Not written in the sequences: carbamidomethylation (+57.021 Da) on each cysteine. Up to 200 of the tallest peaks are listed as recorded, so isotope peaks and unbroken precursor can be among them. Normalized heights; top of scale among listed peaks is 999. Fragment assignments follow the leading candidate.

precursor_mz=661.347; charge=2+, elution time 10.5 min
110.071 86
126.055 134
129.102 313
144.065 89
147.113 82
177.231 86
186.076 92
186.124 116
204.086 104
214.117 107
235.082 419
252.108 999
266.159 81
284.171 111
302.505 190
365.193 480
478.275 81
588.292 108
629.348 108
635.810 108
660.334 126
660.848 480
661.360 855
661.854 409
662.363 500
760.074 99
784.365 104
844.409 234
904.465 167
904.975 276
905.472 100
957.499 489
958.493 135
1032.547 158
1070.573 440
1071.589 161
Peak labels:
147.11  y1 +K
284.17  y2 +H
844.41  y7
957.50  y8 +I
1070.57  y9 +I
252.11  b2 +NH
365.19  b3 +I
478.28  b4 +I
588.29  b10²⁺
129.10  y1-H2O
266.16  y2-H2O
235.08  b2-NH3
110.07  imm. H
Peptide: NHIITTQTEHK
How sure: 0.99
Modified residues: none | Bonds covered: 5 of 10 | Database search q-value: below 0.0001 | Species: Nasonia vitripennis | Neutral mass: 1320.679 Da

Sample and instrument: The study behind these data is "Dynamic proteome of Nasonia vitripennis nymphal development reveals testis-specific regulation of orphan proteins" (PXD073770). This one is from Nasonia vitripennis. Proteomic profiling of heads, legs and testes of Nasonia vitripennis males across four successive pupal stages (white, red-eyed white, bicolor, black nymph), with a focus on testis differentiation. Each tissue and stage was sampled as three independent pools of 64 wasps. The proteins underwent trypsin digestion. These spectra were measured on Q Exactive HF.